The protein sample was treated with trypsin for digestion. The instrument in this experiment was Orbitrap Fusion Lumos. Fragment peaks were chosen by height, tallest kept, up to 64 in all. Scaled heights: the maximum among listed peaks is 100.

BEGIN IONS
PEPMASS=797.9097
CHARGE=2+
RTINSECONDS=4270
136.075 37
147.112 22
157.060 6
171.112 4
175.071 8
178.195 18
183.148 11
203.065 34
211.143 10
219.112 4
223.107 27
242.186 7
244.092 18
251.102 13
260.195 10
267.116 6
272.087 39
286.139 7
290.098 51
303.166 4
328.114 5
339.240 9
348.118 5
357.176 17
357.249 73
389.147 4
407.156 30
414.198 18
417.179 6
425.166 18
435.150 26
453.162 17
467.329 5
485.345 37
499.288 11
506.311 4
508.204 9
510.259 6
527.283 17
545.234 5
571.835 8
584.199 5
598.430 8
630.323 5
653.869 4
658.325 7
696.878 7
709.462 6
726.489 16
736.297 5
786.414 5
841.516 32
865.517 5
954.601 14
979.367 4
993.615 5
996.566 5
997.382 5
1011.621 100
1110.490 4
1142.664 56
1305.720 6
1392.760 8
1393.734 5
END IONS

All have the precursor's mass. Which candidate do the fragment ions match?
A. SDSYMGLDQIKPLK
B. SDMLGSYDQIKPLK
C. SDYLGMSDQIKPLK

A. Compare the matched b and y ions: 21 for A, 12 for B and 12 for C.

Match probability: 99%
Annotation: {"y9": 1011.621, "y3": 357.249, "y10": 1142.664, "b3": 290.098, "b3-H2O": 272.087, "y4": 485.345, "imm. Y": 136.075, "b2": 203.065, "y7": 841.516, "internal-SY-CO": 223.107, "b4-H2O": 435.150, "y1": 147.112, "internal-DQ": 244.092, "internal-GLDQ": 414.198, "a4": 425.166, "b4": 453.162, "internal-LDQ": 357.176, "y6": 726.489, "y8": 954.601, "internal-SY": 251.102, "internal-PL-CO": 183.148, "internal-PL": 211.143, "y2": 260.195, "y3-H2O": 339.240, "y10(2+)": 571.835, "a2": 175.071, "y12": 1392.760, "y5": 598.430, "internal-GLD": 286.139, "y2-H2O": 242.186, "y12(2+)": 696.878, "y11": 1305.720, "y6-NH3": 709.462, "internal-MGLD": 417.179, "b9": 997.382, "b5": 584.199, "b7-H2O": 736.297, "y9-H2O": 993.615, "y9(2+)": 506.311, "internal-GL": 171.112, "b9-H2O": 979.367, "b10": 1110.490}